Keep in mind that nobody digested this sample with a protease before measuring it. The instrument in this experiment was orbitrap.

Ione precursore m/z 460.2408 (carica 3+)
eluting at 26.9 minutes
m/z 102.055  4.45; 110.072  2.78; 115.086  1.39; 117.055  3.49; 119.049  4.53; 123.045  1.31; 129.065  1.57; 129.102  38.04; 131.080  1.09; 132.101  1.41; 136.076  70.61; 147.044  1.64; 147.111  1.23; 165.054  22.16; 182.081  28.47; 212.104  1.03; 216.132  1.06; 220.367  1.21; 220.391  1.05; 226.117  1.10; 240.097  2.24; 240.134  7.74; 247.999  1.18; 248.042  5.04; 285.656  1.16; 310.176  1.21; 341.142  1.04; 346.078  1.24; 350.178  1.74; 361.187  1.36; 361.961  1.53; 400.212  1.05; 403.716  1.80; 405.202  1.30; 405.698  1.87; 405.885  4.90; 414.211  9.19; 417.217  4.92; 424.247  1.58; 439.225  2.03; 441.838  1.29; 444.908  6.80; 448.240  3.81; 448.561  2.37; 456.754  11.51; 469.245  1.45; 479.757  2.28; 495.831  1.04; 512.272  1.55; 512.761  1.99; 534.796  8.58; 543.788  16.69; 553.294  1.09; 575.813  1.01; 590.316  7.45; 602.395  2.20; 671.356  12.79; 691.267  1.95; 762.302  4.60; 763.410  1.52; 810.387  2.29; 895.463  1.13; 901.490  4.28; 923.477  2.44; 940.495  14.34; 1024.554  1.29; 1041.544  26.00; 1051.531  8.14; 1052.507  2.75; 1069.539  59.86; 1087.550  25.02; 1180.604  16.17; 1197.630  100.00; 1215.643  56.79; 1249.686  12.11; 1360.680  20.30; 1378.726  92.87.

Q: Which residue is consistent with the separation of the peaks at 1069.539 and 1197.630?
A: Taking the difference yields 128.091, in agreement with lysine (K), residue mass 128.095.

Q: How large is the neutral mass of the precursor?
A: Mass (neutral) 1377.701 Da, computed as (m/z − 1.00728) × 3.

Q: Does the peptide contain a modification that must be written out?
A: Modifications to report: none.

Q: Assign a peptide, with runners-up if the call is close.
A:
1. EQRREQLEKY [very high, 99%]

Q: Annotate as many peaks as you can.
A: 182.081 y1 | 310.176 y2 | 439.225 y3 | 405.202 y6^2 | 1249.686 y9 | 414.211 b3 | 285.656 b4^2 | 350.178 b5^2 | 940.495 b7 | 1069.539 b8 | 1197.630 b9 | 240.097 b2-H2O | 553.294 b4-NH3 | 810.387 b6-NH3 | 405.698 b6-NH3^2 | 923.477 b7-NH3 | 1051.531 b8-H2O | 1052.507 b8-NH3 | 1180.604 b9-NH3 | 590.316 b9-H2O^2 | 102.055 a1 | 1041.544 a8 | 136.076 Y immonium